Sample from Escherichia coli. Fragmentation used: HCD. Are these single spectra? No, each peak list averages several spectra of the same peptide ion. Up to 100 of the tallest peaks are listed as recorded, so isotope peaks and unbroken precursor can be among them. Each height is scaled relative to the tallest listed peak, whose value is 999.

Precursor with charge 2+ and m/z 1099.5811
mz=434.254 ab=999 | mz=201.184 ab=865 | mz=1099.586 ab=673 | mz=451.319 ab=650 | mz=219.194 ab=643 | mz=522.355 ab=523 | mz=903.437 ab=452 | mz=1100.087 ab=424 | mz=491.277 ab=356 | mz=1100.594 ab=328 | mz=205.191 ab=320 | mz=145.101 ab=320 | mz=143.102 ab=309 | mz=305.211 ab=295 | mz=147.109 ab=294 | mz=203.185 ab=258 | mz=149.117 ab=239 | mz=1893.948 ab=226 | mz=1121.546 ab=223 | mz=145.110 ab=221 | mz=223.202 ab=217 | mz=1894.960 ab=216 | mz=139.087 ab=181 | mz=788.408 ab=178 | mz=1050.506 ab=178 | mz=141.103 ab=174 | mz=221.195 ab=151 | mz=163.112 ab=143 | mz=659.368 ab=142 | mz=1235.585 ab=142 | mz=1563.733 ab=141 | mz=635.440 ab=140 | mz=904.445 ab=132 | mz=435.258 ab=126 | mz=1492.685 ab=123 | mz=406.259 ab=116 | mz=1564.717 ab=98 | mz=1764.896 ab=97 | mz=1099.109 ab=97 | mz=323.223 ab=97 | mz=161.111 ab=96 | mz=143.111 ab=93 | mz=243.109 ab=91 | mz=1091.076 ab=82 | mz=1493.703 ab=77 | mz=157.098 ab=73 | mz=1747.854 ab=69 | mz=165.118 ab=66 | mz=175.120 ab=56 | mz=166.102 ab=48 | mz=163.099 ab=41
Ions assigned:
451.32  y1
522.36  y2
635.44  y3
1764.90  y14
434.25  b1
491.28  b2
659.37  b4
788.41  b5
903.44  b6
1050.51  b7
1121.55  b8
1235.59  b9
1492.69  b11
1563.73  b12
1747.85  b14
406.26  a1
1091.08  p-NH3++
1099.59  p++
243.11  int(NQ)
305.21  cleaved tag
435.26  b1 M+1
904.45  b6 M+1
1100.09  p++ M+1
1100.59  p++ M+2
1493.70  b11 M+1
1564.72  b12 M+1
Possible identities:
1. [+304.2054]-EGPAEDFANQEAIAK[+304.2054] - 99%
Mods: an iTRAQ 8-plex tag on the N-terminus and an iTRAQ 8-plex tag on K15
Elemental formula: C82[13C]14H152N24[15N]2O32
Calculated monoisotopic mass: 2197.1476 Da
Bonds covered: 12 of 14
From protein: Chaperone protein HtpG (htpG, P0A6Z3)
Location: 384-398